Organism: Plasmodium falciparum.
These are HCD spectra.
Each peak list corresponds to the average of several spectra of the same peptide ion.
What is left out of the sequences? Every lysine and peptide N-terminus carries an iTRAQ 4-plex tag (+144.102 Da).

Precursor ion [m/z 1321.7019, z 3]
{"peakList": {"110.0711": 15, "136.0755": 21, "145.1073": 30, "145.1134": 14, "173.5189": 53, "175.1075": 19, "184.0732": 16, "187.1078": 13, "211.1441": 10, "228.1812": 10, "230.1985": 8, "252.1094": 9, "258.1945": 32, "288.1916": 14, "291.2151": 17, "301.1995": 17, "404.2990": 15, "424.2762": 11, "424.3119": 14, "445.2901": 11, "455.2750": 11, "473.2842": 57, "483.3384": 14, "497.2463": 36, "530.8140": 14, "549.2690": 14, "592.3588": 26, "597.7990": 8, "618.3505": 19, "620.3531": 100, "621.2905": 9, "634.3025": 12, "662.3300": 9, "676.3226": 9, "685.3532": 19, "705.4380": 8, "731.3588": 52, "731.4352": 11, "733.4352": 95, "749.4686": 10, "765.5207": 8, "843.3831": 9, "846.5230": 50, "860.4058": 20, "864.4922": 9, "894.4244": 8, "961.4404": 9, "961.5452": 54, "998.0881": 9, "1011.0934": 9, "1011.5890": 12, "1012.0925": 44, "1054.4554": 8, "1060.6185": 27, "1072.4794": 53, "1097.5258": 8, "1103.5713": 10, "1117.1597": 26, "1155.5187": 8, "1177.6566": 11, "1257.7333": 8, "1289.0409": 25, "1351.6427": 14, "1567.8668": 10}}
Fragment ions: 110.0711 imm H, 136.0755 imm Y, 145.1073 cleaved tag, 211.1441 int(PI), 230.1985 a1+, 252.1094 int(HN), 258.1945 b1+, 445.2901 a3+, 455.2750 b3-H2O+, 473.2842 b3+, 483.3384 int(IKP), 497.2463 y4+, 592.3588 a4+, 620.3531 b4+, 634.3025 y5+, 676.3226 y12-H3PO4++, 705.4380 a5+, 731.3588 y6+, 733.4352 b5+, 843.3831 y7-NH3+, 846.5230 b6+, 860.4058 y7+, 961.5452 b7+, 1012.0925 b15++, 1054.4554 y9-H2O+, 1060.6185 b8+, 1072.4794 y9+, 1117.1597 b17++, 1155.5187 y10-H3PO4+, 1257.7333 b20++, 1289.0409 precursor-H3PO4+++, 1351.6427 y12-H3PO4+, 1567.8668 b26-H3PO4++
Candidates: {"ISQFLIDVVDSYIIKPIPALPVT(ph)PDEPHHNNI": "99%"}
Modifications: phosphorylation on T23 | Chemical formula: C175[13C]6H285N42[15N]2O53P | Bond coverage: 15 of 31 | Order not shown by the fragments: S2-Q3, V9-K15, P16-I17, P18-L20, P21-T23, P24-D25, H29-I32